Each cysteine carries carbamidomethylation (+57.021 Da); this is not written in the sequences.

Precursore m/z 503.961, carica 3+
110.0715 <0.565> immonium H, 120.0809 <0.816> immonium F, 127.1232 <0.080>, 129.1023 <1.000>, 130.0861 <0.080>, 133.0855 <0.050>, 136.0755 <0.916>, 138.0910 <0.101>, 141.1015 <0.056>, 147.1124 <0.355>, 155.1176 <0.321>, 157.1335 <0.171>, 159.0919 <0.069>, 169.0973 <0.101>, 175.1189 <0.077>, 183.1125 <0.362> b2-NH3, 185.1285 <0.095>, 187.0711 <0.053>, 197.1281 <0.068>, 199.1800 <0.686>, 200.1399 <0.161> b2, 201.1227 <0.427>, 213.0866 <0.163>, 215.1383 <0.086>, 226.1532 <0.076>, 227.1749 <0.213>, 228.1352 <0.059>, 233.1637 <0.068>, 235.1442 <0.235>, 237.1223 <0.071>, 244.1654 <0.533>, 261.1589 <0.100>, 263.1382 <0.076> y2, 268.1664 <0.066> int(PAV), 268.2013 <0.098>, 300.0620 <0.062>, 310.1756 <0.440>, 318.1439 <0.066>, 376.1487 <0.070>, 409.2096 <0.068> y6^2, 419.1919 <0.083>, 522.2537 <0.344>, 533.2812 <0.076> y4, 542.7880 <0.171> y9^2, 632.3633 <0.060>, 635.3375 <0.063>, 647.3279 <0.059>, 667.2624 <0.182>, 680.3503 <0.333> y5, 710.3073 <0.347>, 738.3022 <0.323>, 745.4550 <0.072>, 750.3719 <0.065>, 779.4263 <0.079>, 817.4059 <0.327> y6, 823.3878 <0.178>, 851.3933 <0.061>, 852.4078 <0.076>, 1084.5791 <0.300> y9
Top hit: KAILPAVHFNRPF - 99%
Explained intensity: 27%
Bond coverage: 6 of 12
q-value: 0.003
Termini: one end was not made by the enzyme
Residues whose order the peaks leave open: K1-A2, P5-V7, N10-R11, P12-F13

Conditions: Protease for the digest: trypsin. The experiment used Q Exactive Plus as its mass spectrometer.